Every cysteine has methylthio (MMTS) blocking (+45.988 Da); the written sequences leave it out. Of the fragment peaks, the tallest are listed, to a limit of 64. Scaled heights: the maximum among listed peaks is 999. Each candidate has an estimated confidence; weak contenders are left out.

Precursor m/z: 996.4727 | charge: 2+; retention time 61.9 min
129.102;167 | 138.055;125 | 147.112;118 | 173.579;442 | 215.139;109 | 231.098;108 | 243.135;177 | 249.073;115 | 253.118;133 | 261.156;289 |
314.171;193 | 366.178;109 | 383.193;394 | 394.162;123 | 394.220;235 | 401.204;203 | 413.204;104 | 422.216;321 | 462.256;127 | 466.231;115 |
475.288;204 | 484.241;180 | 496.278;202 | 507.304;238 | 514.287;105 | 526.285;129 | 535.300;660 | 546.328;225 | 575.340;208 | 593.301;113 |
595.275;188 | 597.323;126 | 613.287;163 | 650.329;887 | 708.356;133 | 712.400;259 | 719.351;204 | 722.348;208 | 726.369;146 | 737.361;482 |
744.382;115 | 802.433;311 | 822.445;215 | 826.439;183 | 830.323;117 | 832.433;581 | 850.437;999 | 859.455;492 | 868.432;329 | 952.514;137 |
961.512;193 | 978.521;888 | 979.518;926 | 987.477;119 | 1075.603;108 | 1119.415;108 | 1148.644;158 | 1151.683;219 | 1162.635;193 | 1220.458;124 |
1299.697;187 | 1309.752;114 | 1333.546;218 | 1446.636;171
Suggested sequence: VCIDSEHSSDTLLATLNK (90%)
Precursor error: -1.6 ppm
Matched intensity: 15%
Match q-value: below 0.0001
Protein: Copper transport protein ATOX1 (Atox1, O08997)
Position in protein: 40-57
Species: Mus musculus
Neutral mass: 1990.931 Da
Order taken from the database: V1-C2, I3-E6, S9-D10, T15-L16
Labelled peaks:
129.102: y(1)-H2O
147.112: y(1)
249.073: b(2)
261.156: y(2)
475.288: y(4)
546.328: y(5)
830.323: b(7)
987.477: precursor-H2O^2
1075.603: y(10)
1119.415: b(10)
1162.635: y(11)
1220.458: b(11)
1299.697: y(12)
1333.546: b(12)
1446.636: b(13)

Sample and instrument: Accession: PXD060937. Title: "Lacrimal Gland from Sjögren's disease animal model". Source organism: Mus musculus. Experimental condition: material: lacrimal gland; strain: NOR/LtJ (NOD-derived); health: Sjögren's disease model (dry eye); time: 38 weeks of age; extract: urea lysate, S-Trap tryptic digest. Digested with trypsin. Acquired on Orbitrap Fusion ETD with HCD.